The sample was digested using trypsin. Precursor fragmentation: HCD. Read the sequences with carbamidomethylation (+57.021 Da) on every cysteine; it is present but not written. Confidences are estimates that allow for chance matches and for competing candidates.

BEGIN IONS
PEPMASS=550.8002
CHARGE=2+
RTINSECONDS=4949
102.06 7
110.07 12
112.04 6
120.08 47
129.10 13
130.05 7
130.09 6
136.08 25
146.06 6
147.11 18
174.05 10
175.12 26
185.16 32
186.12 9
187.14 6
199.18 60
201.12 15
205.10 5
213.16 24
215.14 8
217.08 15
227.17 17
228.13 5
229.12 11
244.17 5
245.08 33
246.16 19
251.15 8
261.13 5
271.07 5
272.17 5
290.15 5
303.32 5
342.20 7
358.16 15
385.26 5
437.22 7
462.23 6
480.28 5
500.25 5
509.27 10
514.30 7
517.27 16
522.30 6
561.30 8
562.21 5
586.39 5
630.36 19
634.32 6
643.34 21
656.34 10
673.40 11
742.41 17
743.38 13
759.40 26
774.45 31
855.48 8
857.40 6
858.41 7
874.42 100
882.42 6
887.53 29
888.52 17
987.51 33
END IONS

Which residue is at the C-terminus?
Arginine (R)

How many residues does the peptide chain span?
Number of residues: 9.

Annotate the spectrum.
175.12 y1, 290.15 y2, 517.27 y4, 630.36 y5, 759.40 y6, 874.42 y7, 987.51 y8, 227.17 b2, 342.20 b3, 500.25 y4-NH3, 857.40 y7-NH3, 199.18 a2, 358.16 internal LDE, 102.06 imm E

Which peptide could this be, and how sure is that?
ILDEINLDR 99%

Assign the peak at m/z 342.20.
m/z 342.20, ion b3, the first 3 residues (ILD), charge 1+.